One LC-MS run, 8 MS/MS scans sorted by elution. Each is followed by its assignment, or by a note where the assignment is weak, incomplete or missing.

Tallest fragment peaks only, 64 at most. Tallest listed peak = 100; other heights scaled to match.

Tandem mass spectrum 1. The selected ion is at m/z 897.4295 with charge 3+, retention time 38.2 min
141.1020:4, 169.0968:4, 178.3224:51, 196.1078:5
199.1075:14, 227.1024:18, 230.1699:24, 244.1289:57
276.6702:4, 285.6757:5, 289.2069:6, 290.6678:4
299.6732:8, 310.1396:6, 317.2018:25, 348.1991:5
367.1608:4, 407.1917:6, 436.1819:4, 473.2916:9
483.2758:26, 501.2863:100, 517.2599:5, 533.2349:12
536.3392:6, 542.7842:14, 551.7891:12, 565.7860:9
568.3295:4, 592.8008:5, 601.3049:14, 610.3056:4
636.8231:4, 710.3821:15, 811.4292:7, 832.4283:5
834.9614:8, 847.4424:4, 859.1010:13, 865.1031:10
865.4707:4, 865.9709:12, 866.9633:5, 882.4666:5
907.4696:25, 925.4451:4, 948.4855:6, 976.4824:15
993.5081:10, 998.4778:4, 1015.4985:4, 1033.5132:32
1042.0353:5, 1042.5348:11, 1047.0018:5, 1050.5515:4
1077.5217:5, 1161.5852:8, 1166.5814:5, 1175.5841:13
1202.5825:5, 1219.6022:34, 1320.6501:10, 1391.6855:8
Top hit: [TMT6plex]-SPSPPPDGS[Phospho]PAATPEIRVNHEPE
ID confidence: fairly high, 90%
Peak labels: {"141.1020": "int PA-CO", "169.0968": "int PA", "199.1075": "int TP", "227.1024": "y2-H2O", "230.1699": "cleaved tag", "244.1289": "int AAT", "289.2069": "a1", "310.1396": "int PPD", "317.2018": "b1", "367.1608": "int PPDG", "407.1917": "int PPPD", "473.2916": "a3", "483.2758": "b3-H2O", "501.2863": "b3", "601.3049": "y10-H2O²⁺", "610.3056": "y10²⁺", "907.4696": "b7", "976.4824": "y8-NH3", "993.5081": "y8", "1033.5132": "b18²⁺", "1202.5825": "y10-NH3", "1219.6022": "y10", "1320.6501": "y11", "1391.6855": "y12"}

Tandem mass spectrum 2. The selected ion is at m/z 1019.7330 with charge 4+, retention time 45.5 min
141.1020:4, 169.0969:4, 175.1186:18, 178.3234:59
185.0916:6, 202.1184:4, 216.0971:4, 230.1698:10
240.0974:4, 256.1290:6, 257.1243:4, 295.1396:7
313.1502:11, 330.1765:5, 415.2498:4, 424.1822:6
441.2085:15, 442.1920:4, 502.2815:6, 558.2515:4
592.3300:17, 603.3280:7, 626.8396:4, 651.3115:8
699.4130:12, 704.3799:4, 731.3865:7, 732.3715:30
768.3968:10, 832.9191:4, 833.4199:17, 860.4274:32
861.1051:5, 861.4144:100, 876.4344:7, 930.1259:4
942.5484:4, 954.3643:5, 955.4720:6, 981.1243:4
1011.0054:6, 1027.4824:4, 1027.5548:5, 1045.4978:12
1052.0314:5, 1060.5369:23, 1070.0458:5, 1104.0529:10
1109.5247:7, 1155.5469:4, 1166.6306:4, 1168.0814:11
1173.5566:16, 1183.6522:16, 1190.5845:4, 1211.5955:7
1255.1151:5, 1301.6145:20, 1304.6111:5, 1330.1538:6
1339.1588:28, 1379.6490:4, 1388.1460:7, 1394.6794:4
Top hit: [TMT6plex]-ANSTQ[Deamidated]EPSQQPASSGASPLSAS[Phospho]EGPESPGSSRPSVAGLR
ID confidence: fairly high, 85%
Competing matches: something else, very low, 15%
Peak labels: {"141.1020": "int PA-CO", "169.0969": "int PA", "175.1186": "y1", "185.0916": "int PS", "216.0971": "int SQ", "230.1698": "cleaved tag", "256.1290": "int PAS", "257.1243": "int QQ", "295.1396": "int PSQ-H2O", "313.1502": "int PSQ", "415.2498": "b2", "441.2085": "int PSQQ", "442.1920": "int EPSQ", "502.2815": "b3", "592.3300": "y12²⁺", "603.3280": "b4", "626.8396": "y13-H2O²⁺", "699.4130": "y7", "704.3799": "a5", "732.3715": "b5", "768.3968": "y16-H2O²⁺", "832.9191": "y17-H2O²⁺", "833.4199": "y17-NH3²⁺", "861.4144": "b6", "876.4344": "y18-H3PO4²⁺", "942.5484": "y9", "955.4720": "y20-H3PO4²⁺", "1027.4824": "b8-H2O", "1045.4978": "b8", "1060.5369": "y22-H3PO4²⁺", "1104.0529": "y23-H3PO4²⁺", "1109.5247": "y22²⁺", "1155.5469": "b9-H2O", "1166.6306": "y12-NH3", "1168.0814": "y25-H3PO4²⁺", "1173.5566": "b9", "1183.6522": "y12", "1211.5955": "y26-H3PO4²⁺", "1255.1151": "y27-H3PO4²⁺", "1301.6145": "b10", "1339.1588": "y29-H3PO4²⁺", "1388.1460": "y29²⁺"}

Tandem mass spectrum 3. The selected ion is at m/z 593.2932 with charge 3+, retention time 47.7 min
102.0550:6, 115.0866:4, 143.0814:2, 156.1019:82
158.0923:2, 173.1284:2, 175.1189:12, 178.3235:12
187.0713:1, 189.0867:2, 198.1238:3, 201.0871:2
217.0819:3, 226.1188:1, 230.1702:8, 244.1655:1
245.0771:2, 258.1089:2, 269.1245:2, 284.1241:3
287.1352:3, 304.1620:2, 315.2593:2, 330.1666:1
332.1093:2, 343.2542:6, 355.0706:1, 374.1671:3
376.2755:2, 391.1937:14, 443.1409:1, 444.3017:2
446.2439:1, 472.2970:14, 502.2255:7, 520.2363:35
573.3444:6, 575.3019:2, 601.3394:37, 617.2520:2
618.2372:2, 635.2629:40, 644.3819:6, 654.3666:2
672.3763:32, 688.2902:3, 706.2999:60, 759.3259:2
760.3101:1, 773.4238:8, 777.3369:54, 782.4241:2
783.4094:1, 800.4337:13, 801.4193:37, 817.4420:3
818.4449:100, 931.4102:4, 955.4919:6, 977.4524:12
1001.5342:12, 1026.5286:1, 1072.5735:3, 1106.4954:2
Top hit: [TMT6plex]-LEEAEK[Lactyl]AADESER
ID confidence: medium, 75%
Competing matches: something else, very low, 25%
Peak labels: {"102.0550": "Imm-E", "115.0866": "int AA-CO", "143.0814": "int AA", "158.0923": "y1-NH3", "175.1189": "y1", "187.0713": "int AD", "189.0867": "int ES-CO", "201.0871": "int EA", "217.0819": "int ES", "230.1702": "cleaved tag", "245.0771": "int DE", "258.1089": "int AAD", "287.1352": "y2-NH3", "304.1620": "y2", "315.2593": "a1", "330.1666": "int EK[Lactyl]", "332.1093": "int DES", "343.2542": "b1", "374.1671": "y3-NH3", "391.1937": "y3", "444.3017": "a2", "472.2970": "b2", "502.2255": "y4-H2O", "520.2363": "y4", "573.3444": "a3", "601.3394": "b3", "617.2520": "y5-H2O", "618.2372": "y5-NH3", "635.2629": "y5", "644.3819": "a4", "654.3666": "b4-H2O", "672.3763": "b4", "688.2902": "y6-H2O", "706.2999": "y6", "759.3259": "y7-H2O", "760.3101": "y7-NH3", "773.4238": "a5", "777.3369": "y7", "783.4094": "b5-H2O", "801.4193": "b5", "977.4524": "y8", "1001.5342": "b6", "1072.5735": "b7", "1106.4954": "y9"}

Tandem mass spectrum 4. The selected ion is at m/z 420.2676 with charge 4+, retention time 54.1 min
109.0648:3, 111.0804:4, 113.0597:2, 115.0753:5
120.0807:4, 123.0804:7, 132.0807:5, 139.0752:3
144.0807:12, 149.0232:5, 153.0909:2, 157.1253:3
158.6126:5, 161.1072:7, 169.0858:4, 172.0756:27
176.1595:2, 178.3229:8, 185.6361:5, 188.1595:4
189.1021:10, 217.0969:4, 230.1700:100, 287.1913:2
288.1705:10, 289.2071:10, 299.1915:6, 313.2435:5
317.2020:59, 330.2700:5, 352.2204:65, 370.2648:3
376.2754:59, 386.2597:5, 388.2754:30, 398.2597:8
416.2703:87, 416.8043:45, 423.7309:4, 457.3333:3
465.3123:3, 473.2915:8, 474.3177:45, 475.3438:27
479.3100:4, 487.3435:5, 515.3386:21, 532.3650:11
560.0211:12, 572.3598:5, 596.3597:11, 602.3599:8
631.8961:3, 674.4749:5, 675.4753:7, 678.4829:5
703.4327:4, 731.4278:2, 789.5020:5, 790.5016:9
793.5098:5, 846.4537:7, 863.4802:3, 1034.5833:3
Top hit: [TMT6plex]-SVVS[Dehydrated]FDK[TMT6plex]VK[TMT6plex]
ID confidence: fairly high, 85%
Competing matches: something else, very low, 15%
Peak labels: {"120.0807": "Imm-F", "189.1021": "int S[Dehydrated]F-CO", "217.0969": "int S[Dehydrated]F", "230.1700": "cleaved tag", "289.2071": "a1", "317.2020": "b1", "376.2754": "y1", "388.2754": "a2", "398.2597": "b2-H2O", "416.2703": "b2", "416.8043": "y3²⁺", "457.3333": "y2-H2O", "465.3123": "y4-H2O²⁺", "473.2915": "int DK[TMT6plex]", "474.3177": "y4²⁺", "475.3438": "y2", "487.3435": "a3", "515.3386": "b3", "560.0211": "precursor³⁺", "572.3598": "int DK[TMT6plex]V", "602.3599": "b7²⁺", "631.8961": "y7²⁺", "703.4327": "a5", "731.4278": "b5", "846.4537": "b6"}

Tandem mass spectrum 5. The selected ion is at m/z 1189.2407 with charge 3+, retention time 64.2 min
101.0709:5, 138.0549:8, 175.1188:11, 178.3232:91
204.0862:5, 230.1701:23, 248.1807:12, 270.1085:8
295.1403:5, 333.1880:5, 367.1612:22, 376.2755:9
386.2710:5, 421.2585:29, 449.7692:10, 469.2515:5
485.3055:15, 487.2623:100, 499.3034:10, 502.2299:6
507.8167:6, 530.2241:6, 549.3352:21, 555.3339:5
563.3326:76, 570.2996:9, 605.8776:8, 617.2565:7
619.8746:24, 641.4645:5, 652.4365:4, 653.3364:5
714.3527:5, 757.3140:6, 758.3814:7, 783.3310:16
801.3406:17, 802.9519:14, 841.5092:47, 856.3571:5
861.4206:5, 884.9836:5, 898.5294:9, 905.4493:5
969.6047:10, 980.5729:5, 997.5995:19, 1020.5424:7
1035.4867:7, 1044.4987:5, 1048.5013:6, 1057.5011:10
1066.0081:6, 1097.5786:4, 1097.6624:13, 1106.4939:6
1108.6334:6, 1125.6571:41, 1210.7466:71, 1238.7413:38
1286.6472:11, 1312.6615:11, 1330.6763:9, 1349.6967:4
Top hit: [TMT6plex]-RVALGDGVQLPPGDYSTT[Phospho]PGGTLFSTT[Phospho]PGGTR as its M+1 isotope
ID confidence: very low, 35%
Competing matches: [TMT6plex]-RVALGDGVQLPPGDY[Phospho]STTPGGTLFSTT[Phospho]PGGTR as its M+1 isotope, very low, 25%; [TMT6plex]-RVALGDGVQLPPGDYS[Phospho]TTPGGTLFSTT[Phospho]PGGTR as its M+1 isotope, very low, 15%; [TMT6plex]-RVALGDGVQLPPGDYST[Phospho]TPGGTLFSTT[Phospho]PGGTR as its M+1 isotope, very low, 10%; something else, very low, 15%
Peak labels, taking the likeliest candidate: {"101.0709": "Imm-Q", "175.1188": "y1", "230.1701": "cleaved tag", "270.1085": "int PGD", "333.1880": "y3", "367.1612": "int PPGD", "386.2710": "b1", "421.2585": "b6²⁺", "449.7692": "b7²⁺", "469.2515": "y5-H2O", "487.2623": "y5", "499.3034": "b8²⁺", "530.2241": "int PPGDY", "563.3326": "b9²⁺", "570.2996": "y6-H3PO4", "617.2565": "int PPGDYS", "619.8746": "b10²⁺", "652.4365": "b4-NH3", "758.3814": "y8-H3PO4", "802.9519": "b14²⁺", "841.5092": "b6", "856.3571": "y8", "898.5294": "b7", "905.4493": "y9-H3PO4", "969.6047": "a8", "980.5729": "b8-NH3", "997.5995": "b8", "1097.6624": "a9", "1108.6334": "b9-NH3", "1125.6571": "b9", "1210.7466": "a10", "1238.7413": "b10", "1330.6763": "y14-H3PO4", "1349.6967": "b25-H3PO4²⁺"}

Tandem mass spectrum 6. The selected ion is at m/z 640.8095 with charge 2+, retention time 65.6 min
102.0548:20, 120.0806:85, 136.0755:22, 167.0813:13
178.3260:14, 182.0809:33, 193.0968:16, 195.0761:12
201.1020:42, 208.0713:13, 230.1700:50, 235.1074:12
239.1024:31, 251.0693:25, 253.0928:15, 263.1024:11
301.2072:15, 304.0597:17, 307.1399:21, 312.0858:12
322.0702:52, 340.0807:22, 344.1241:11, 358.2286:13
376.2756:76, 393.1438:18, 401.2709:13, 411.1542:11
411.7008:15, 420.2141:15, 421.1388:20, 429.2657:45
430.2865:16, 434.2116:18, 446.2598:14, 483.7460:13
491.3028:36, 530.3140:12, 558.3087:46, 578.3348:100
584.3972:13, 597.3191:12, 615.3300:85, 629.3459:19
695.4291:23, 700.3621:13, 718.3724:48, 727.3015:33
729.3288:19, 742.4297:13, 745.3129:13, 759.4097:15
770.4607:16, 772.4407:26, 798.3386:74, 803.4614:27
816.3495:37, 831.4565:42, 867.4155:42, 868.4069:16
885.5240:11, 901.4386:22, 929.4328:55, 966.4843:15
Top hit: [TMT6plex]-FS[Phospho]GGSAIIGY
ID confidence: high, 98%
Peak labels: {"120.0806": "Imm-F", "136.0755": "Imm-Y", "182.0809": "y1", "230.1700": "cleaved tag", "239.1024": "y2", "446.2598": "b2-H3PO4", "718.3724": "b6-H3PO4", "727.3015": "b5-H2O", "745.3129": "b5", "798.3386": "b6-H2O", "816.3495": "b6", "831.4565": "b7-H3PO4", "901.4386": "a7", "929.4328": "b7"}

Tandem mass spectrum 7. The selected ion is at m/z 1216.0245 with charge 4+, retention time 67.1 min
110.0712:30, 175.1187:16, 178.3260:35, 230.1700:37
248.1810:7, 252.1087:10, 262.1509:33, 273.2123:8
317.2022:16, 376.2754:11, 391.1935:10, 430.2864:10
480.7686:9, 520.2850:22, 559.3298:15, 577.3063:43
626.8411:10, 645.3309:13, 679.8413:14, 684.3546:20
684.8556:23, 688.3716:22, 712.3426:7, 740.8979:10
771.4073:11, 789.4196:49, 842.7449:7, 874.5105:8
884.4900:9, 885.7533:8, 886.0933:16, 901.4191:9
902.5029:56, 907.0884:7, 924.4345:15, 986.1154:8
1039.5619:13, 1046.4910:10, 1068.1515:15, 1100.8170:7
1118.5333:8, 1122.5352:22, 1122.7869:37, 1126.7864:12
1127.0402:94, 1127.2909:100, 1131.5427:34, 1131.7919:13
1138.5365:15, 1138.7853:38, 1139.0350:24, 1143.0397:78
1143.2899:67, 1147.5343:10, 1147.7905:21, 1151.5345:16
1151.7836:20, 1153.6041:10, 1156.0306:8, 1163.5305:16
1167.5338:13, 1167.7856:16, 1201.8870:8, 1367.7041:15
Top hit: [TMT6plex]-SLEETLHNVDLS[Phospho]S[Phospho]DDELPRDEEALEDS[Phospho]AEEK[TMT6plex]M[Oxidation]EESR
ID confidence: low, 55%
Competing matches: something else, low, 45%
Peak labels: {"110.0712": "Imm-H", "175.1187": "y1", "230.1700": "cleaved tag", "252.1087": "y4-NH3²⁺", "262.1509": "y2", "317.2022": "b1", "391.1935": "y3", "430.2864": "b2", "520.2850": "b7²⁺", "559.3298": "b3", "577.3063": "b8²⁺", "626.8411": "b9²⁺", "684.3546": "b10²⁺", "684.8556": "b10²⁺ 13C", "688.3716": "b4", "740.8979": "b11²⁺", "771.4073": "b5-H2O", "789.4196": "b5", "874.5105": "a6", "884.4900": "b6-H2O", "902.5029": "b6", "1039.5619": "b7", "1153.6041": "b8", "1367.7041": "b10"}

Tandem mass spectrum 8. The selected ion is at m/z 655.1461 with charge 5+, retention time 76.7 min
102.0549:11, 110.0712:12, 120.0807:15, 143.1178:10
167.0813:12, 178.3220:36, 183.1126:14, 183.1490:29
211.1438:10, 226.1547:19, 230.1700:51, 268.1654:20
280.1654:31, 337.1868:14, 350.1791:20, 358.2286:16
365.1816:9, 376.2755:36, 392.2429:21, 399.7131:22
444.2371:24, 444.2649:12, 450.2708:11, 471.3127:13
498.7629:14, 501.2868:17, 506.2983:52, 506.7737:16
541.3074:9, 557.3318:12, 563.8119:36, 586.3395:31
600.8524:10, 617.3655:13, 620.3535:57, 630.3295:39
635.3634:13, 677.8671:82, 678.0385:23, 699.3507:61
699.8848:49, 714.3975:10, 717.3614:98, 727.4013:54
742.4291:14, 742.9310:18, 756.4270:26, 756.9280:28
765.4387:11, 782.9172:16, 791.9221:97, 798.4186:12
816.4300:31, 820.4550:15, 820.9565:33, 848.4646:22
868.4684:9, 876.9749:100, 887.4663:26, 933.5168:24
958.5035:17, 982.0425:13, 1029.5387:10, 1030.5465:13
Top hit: [TMT6plex]-N[Deamidated]VGES[Phospho]VAAALSPLGIEVDIDVEHGGK[TMT6plex]R
ID confidence: fairly high, 90%
Peak labels: {"102.0549": "Imm-E", "110.0712": "Imm-H", "183.1490": "int PL-CO", "211.1438": "int PL", "230.1700": "cleaved tag", "268.1654": "int PLG", "392.2429": "y5²⁺", "444.2649": "b2", "501.2868": "b3", "506.2983": "y7²⁺", "563.8119": "y8²⁺", "620.3535": "y9²⁺", "630.3295": "b4", "677.8671": "y10²⁺", "699.3507": "b5-H3PO4", "727.4013": "y11²⁺", "782.9172": "y12-H2O²⁺", "791.9221": "y12²⁺", "798.4186": "b6-H3PO4", "848.4646": "y13²⁺", "868.4684": "y14-NH3²⁺", "876.9749": "y14²⁺", "933.5168": "y15²⁺", "982.0425": "y16²⁺"}

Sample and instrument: The specimen is from Mus musculus. The study asks how the natural compound Corylin delays aging in mice, using proteome, phosphoproteome and lysine acetylome profiling of quadriceps, kidney and liver from male and female mice. Young, aged, and aged Corylin-treated mice are compared, with samples multiplexed by TMT 10-plex labeling alongside a pooled reference channel. These runs are the phosphoproteome part. Experimental condition: strain: C57BL/6J; material: quadriceps muscle; extract: TiO2 phosphopeptide enrichment (acetyl-lysine flow-through); sex: male; mixed groups: young, aged, aged + Corylin, pooled reference. The proteins had been digested by trypsin. Spectra were acquired on Orbitrap Fusion Lumos.